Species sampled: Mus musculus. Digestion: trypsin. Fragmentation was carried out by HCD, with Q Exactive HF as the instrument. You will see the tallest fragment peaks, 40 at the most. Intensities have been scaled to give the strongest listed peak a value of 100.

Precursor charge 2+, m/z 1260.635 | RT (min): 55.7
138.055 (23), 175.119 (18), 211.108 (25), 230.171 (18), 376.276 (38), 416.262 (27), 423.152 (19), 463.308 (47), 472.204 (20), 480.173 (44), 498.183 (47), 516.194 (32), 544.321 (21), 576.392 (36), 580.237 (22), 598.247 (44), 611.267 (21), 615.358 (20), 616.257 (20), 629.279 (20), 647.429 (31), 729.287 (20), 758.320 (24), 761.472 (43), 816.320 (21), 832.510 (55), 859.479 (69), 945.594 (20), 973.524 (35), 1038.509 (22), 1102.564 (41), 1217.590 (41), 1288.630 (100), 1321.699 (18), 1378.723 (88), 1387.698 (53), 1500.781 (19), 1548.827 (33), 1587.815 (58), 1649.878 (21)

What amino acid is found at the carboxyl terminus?
Arginine, i.e. R.

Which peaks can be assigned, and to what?
| m/z | ion |
|---|---|
| 1288.630 | y12 |
| 859.479 | y8 |
| 1587.815 | y15 |
| 1387.698 | y13 |
| 1217.590 | y11 |
| 1102.564 | y10 |
| 973.524 | y9 |
| 416.262 | y4 |
| 544.321 | y5 |
| 615.358 | y6 |
| 1500.781 | y14 |
| 175.119 | y1 |
| 230.171 | whole tag |

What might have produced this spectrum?
[TMT6plex]-NGAGSMSVSLVADENPFAQGALR
Posterior probability: 99%
Other possibilities: n/a

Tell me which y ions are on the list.
y1, y4, y5, y6, y8, y9, y10, y11, y12, y13, y14 and y15.

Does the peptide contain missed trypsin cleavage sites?
None present.

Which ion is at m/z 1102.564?
It is y10 at m/z 1102.564: the last 10 residues (ENPFAQGALR), charge 1+.